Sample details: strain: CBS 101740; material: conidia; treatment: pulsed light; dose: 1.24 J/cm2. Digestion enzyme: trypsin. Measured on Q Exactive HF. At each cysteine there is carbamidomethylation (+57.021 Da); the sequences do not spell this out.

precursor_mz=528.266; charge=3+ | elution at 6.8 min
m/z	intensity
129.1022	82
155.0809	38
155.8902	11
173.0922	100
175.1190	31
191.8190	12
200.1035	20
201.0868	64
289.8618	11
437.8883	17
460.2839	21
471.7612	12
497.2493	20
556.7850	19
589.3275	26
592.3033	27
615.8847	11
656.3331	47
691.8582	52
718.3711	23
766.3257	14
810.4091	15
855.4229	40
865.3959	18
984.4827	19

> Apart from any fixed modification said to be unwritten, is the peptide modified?
No modification to report.

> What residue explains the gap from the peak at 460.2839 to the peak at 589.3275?
The residue matching the gap of 129.0436 is glutamate (E), residue mass 129.0426.

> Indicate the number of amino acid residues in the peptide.
Length: 15 residues.

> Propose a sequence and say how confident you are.
AEAGAAKEHEETLAR (confidence 0.99)

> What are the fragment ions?
173.0922 a2, 175.1190 y1, 200.1035 int(AGA), 201.0868 b2, 437.8883 y12^3, 460.2839 y4, 556.7850 y9^2, 589.3275 y5, 592.3033 y10^2, 656.3331 y12^2, 691.8582 y13^2, 718.3711 y6, 855.4229 y7, 984.4827 y8